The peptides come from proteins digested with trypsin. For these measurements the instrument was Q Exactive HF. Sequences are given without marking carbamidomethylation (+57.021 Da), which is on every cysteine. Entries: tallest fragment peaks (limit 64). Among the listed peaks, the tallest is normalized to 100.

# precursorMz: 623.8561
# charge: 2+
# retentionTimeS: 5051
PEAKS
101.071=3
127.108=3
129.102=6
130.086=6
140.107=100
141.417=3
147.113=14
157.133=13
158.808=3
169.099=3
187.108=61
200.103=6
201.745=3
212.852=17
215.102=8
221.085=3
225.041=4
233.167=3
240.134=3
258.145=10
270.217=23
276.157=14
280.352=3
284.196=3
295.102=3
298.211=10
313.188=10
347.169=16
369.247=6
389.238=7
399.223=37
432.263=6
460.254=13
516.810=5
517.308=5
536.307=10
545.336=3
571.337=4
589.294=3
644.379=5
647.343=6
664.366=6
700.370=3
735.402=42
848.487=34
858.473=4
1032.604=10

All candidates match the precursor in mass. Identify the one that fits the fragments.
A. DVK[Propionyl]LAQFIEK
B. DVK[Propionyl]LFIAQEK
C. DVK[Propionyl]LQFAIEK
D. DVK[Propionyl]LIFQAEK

A
Count the b and y ions that match: 12 for A, 8 for B, 10 for C and 8 for D.

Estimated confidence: 0.90
Peak labels: a(2) = 187.108 | y(6) = 735.402 | b(3) = 399.223 | y(7) = 848.487 | internal K[Propionyl]L-CO = 270.217 | internal AQF = 347.169 | y(1) = 147.113 | y(2) = 276.157 | internal LAQF = 460.254 | y(2)-H2O = 258.145 | y(4) = 536.307 | internal LAQ = 313.188 | y(8) = 1032.604 | internal K[Propionyl]L = 298.211 | b(2) = 215.102 | y(3) = 389.238 | y(5)-NH3 = 647.343 | y(1)-H2O = 129.102 | y(1)-NH3 = 130.086 | internal AQ = 200.103 | y(5) = 664.366 | internal K[Propionyl]LA = 369.247 | y(8)^2 13C = 517.308 | y(8)^2 = 516.810 | b(7) = 858.473 | Imm-Q = 101.071 | internal VK[Propionyl] = 284.196